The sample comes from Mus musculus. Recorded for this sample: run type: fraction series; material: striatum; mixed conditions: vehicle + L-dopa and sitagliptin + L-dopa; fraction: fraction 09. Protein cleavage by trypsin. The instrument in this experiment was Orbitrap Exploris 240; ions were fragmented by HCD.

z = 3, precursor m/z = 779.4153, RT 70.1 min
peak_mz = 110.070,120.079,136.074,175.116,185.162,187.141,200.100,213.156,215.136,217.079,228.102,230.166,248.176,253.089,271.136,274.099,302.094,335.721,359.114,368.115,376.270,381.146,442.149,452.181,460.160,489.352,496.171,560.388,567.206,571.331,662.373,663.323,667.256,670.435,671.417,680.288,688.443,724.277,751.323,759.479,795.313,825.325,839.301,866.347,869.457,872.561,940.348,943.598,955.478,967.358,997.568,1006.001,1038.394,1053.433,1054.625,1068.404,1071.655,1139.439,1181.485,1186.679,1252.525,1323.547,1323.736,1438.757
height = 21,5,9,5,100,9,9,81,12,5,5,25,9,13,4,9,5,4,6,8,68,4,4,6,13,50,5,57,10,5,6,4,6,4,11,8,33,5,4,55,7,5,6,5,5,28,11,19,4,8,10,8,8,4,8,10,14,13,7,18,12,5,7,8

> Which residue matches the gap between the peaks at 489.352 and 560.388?
They sit 71.036 apart, and that matches alanine (A) (residue mass 71.037).

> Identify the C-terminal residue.
Lysine, i.e. K.

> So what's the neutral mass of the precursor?
Mass (neutral) 2335.224 Da, computed as (m/z − 1.00728) × 3.

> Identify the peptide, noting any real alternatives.
IVITGDADIDHDQALAQAIK(tmt), almost certain

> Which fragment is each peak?
110.070 [Imm-H]; 185.162 [a2]; 187.141 [internal-IT-28]; 200.100 [internal-QA]; 213.156 [b2]; 215.136 [internal-IT]; 230.166 [whole tag]; 253.089 [internal-DH]; 271.136 [internal-AQA]; 274.099 [internal-TGD]; 302.094 [internal-DAD]; 359.114 [internal-GDAD]; 368.115 [internal-DHD]; 376.270 [y1]; 381.146 [internal-HDQ]; 452.181 [internal-HDQA]; 489.352 [y2]; 496.171 [internal-DHDQ]; 560.388 [y3]; 662.373 [y10^2]; 670.435 [y4-18]; 671.417 [y4-17]; 688.443 [y4]; 759.479 [y5]; 869.457 [y14^2]; 872.561 [y6]; 943.598 [y7]; 955.478 [y16^2]; 1006.001 [y17^2]; 1054.625 [y8-17]; 1071.655 [y8]; 1186.679 [y9]; 1323.736 [y10]; 1438.757 [y11]

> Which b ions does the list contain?
b2.

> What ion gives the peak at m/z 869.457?
What appears at m/z 869.457 is y14^2, namely the last 14 residues (ADIDHDQALAQAIK), charge 2+.